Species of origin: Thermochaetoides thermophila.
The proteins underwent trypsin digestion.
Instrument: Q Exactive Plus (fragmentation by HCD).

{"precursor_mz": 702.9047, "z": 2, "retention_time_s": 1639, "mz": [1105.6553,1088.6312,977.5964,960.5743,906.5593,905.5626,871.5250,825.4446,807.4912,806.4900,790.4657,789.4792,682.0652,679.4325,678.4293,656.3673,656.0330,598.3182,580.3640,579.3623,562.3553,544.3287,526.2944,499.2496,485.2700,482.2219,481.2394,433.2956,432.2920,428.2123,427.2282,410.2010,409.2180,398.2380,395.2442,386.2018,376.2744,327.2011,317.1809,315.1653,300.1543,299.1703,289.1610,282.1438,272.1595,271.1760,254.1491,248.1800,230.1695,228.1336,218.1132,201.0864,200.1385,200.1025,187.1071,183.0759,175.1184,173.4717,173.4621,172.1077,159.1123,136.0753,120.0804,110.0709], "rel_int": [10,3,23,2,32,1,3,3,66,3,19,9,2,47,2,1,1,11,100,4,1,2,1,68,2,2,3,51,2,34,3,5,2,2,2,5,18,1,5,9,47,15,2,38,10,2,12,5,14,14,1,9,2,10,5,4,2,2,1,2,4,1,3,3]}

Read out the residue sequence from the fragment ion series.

Precursor at m/z 702.9047 and 2+, hence neutral mass 1403.795 Da.

The y ions, taken from the C-terminus, build up from water plus a proton (19.018):
y1 376.2744: +357.2566 = K(+229.16)
y2 433.2956: +57.0212 = G
y3 580.3640: +147.0684 = F
y4 679.4325: +99.0685 = V
y5 807.4912: +128.0587 = Q
y6 906.5593: +99.0681 = V
y7 977.5964: +71.0371 = A
y8 1105.6553: +128.0589 = Q
Last y ion to MH+: 299.15 = possibly L/I + W (order not shown)

b series from the N-terminal end, starting value H+ (1.007):
b2 201.0864: +200.0791 = possibly A + E (order not shown)
b3 300.1543: +99.0679 = V
b4 428.2123: +128.0580 = Q
b5 499.2496: +71.0373 = A
b6 598.3182: +99.0686 = V
b8 825.4446: +227.1264 = possibly A + R, or L/I + N, or Q + V (order not shown)
MH+ minus water minus the last b ion: 561.35 = residues not identified by this step

That gives {200.0791}VQAVQVFGK(+229.16); these steps do not settle the rest.

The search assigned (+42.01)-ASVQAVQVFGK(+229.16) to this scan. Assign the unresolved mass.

(+42.01)-AS accounts for the 200.0791 gap (calc. 200.080).
Calculated mass 1403.798 Da; observed 1403.795 Da.

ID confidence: 99%
What each peak is:
580.3640 y3+
499.2496 b5+
807.4912 y5+
433.2956 y2+
679.4325 y4+
300.1543 b3+
282.1438 b3-H2O+
428.2123 b4+
906.5593 y6+
977.5964 y7+
790.4657 y5-NH3+
376.2744 y1+
299.1703 VQA internal
230.1695 whole tag
228.1336 VQ internal
598.3182 b6+
272.1595 a3+
1105.6553 y8+
200.1025 QA internal
201.0864 b2+
315.1653 SVQ internal
410.2010 b4-H2O+
386.2018 SVQA internal
187.1071 SV internal
159.1123 SV-CO internal
183.0759 b2-H2O+
1088.6312 y8-NH3+
427.2282 QAVQ internal
825.4446 b8+
120.0804 imm(F)
481.2394 b5-H2O+
960.5743 y7-NH3+
482.2219 b5-NH3+
398.2380 VQAV internal
172.1077 QA-CO internal
200.1385 VQ-CO internal
327.2011 VQV internal
562.3553 y3-H2O+